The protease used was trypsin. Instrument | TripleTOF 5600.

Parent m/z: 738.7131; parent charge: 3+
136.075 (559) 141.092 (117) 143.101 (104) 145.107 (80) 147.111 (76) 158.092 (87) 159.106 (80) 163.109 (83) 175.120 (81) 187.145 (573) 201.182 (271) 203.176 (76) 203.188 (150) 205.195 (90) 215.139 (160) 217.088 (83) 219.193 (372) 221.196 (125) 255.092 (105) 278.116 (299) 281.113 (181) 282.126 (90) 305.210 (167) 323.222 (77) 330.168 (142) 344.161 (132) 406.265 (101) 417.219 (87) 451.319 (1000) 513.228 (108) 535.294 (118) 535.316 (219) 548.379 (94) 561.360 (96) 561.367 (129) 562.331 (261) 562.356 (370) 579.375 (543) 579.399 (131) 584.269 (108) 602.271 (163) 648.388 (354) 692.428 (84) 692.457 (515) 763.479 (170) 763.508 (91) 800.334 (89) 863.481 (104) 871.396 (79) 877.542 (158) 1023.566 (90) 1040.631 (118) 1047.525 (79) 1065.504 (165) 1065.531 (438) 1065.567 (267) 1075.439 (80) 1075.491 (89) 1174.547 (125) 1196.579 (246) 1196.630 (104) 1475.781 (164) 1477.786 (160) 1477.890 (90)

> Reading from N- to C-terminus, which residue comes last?
K, lysine.

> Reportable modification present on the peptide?
Yes, modified as follows: an iTRAQ 8-plex tag on K18.

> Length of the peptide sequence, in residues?
Peptide length = 18 residues.

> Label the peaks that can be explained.
136.08 -> Y immonium | 187.15 -> a2 | 215.14 -> b2 | 330.17 -> b3 | 451.32 -> y1 | 513.23 -> b5-H2O | 561.37 -> y2-H2O | 562.36 -> y2-NH3 | 579.38 -> y2 | 584.27 -> b6-H2O | 602.27 -> b6 | 692.46 -> y3 | 763.51 -> y4 | 800.33 -> b8-H2O | 871.40 -> b9-H2O | 877.54 -> y5 | 1023.57 -> y6-NH3 | 1075.44 -> b11

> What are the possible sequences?
TIDSNASEAEGVYNALQK[iTRAQ8plex]
Certainty: 99%